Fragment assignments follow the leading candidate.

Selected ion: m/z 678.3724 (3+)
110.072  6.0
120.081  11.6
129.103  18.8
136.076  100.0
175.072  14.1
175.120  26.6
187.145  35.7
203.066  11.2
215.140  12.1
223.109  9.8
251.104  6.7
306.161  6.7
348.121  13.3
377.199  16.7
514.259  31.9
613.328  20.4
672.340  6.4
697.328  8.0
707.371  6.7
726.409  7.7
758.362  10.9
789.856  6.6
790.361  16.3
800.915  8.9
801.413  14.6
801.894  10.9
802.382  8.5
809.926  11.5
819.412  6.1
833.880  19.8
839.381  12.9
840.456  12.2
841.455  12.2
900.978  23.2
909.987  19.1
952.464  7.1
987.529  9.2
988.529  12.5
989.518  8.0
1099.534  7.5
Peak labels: 175.120 is y1 +R | 809.926 is y13 2+ | 909.987 is y15 2+ +SL | 215.140 is b2 +TL | 707.371 is y11-NH3 2+ | 800.915 is y13-H2O 2+ | 801.413 is y13-NH3 2+ | 900.978 is y15-H2O 2+ | 187.145 is a2 | 120.081 is imm(F)
Best match: TLSLSTPDFLIERNRDR
Confidence: possible
Another precursor seems to contribute: DSYSGEEEM[+15.9949]FNLVHAMR [z=3] - 203.066 is b2 | 306.161 is y2 | 377.199 is y3 | 514.259 is y4 | 613.328 is y5 | 726.409 is y6 | 840.456 is y7

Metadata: Sample species: Acididesulfobacillus acetoxydans. Recorded for this sample: strain: DSM 29876; material: cells; medium: anoxic basal medium with glycerol and yeast extract; time: mid-exponential phase; treatment: nitrate as electron acceptor (20 mM nitrate). The digestion used trypsin. Instrument: Orbitrap Exploris 480 (fragmentation by HCD).